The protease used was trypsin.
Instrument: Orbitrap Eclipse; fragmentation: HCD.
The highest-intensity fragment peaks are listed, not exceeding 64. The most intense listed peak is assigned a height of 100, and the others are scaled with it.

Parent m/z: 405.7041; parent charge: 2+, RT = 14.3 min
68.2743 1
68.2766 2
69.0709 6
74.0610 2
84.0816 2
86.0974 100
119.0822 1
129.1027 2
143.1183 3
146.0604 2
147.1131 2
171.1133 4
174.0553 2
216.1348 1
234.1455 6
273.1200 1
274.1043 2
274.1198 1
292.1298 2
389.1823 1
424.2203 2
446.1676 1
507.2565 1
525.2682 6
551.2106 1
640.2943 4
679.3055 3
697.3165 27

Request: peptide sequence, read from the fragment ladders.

Precursor m/z = 405.7041, charge = 2+, neutral mass = 809.394 Da.

From the C-terminus, the y series, with water plus one proton (19.018) as its origin:
y1 147.1131: +128.0953 = K
y2 234.1455: +87.0324 = S
y3 424.2203: +190.0748 = W(+3.99)
y4 525.2682: +101.0479 = T
y5 640.2943: +115.0261 = D
y6 697.3165: +57.0222 = G
From the last y ion to the whole peptide (MH+): 113.08 = L/I

Calculated mass 809.392 Da; matched peptide IGDTW(kyn)SK. Note that the steps do not separate L from I.

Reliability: 0.90
Annotation:
147.1131 y1+
234.1455 y2+
424.2203 y3+
525.2682 y4+
640.2943 y5+
697.3165 y6+
171.1133 b2+
129.1027 y1-H2O+
216.1348 y2-H2O+
507.2565 y4-H2O+
679.3055 y6-H2O+
143.1183 a2+
274.1043 internal-GDT
274.1198 internal-TW(kyn)-H2O
292.1298 internal-TW(kyn)
74.0610 T immonium
84.0816 K-NH3 immonium
86.0974 L/I immonium